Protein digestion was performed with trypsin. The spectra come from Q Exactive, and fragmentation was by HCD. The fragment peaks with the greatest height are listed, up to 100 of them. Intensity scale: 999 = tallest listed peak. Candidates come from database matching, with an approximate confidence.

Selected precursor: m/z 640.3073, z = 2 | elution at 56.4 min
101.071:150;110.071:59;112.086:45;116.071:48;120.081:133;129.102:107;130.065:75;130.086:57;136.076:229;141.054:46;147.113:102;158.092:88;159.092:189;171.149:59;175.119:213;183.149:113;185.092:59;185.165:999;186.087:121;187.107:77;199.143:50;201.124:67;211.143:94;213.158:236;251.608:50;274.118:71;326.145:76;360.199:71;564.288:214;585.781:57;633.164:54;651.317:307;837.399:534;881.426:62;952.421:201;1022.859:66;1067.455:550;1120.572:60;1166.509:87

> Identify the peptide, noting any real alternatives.
IVDDWSGFGQR
Confidence: 99%
Lower-ranked matches: none in contention

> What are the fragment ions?
185.17,a2
1067.46,y9
837.40,y7
651.32,y6
213.16,b2
564.29,y5
175.12,y1
952.42,y8
159.09,Imm-W
101.07,Imm-Q
120.08,Imm-F
186.09,int(GQ)
158.09,y1-NH3
1166.51,y10
274.12,int(WS)
360.20,y3
112.09,Imm-R-NH3

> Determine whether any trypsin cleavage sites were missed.
None present.